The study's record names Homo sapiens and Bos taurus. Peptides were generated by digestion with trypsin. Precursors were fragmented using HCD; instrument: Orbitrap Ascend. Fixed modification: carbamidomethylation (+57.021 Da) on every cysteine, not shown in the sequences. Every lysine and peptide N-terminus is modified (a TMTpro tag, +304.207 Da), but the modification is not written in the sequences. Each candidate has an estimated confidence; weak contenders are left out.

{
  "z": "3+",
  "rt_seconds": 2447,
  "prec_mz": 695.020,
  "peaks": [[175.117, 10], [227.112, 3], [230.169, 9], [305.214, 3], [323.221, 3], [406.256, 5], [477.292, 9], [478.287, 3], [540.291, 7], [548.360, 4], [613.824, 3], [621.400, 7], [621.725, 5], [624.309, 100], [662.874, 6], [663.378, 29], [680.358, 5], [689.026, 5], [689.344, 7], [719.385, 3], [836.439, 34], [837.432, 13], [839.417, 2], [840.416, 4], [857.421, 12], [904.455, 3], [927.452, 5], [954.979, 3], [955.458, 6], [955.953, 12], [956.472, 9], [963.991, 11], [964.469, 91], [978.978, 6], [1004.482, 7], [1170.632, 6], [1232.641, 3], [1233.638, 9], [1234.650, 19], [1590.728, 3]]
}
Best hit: TAPFDSRFPNQNQTR, probability 99%
Modified residues: only the fixed ones; Calculated monoisotopic mass: 2082.0567 Da; Share of listed intensity explained: 45%; Cleavages seen: 9 of 14; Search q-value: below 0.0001; Precursor neutral mass: 2082.038 Da; Order taken from the database: P3-D5, S6-R7, P9-N10, Q11-N12
What each peak is:
175.117  y1
857.421  y7
1004.482  y8
624.309  y10^2+
839.417  y14^2+
406.256  b1
477.292  b2
836.439  b5
540.291  b7^2+
613.824  b8^2+
719.385  b10^2+
840.416  b12^2+
904.455  b13^2+
954.979  b14^2+
689.026  parent-H2O^3+
689.344  parent-NH3^3+
305.214  whole tag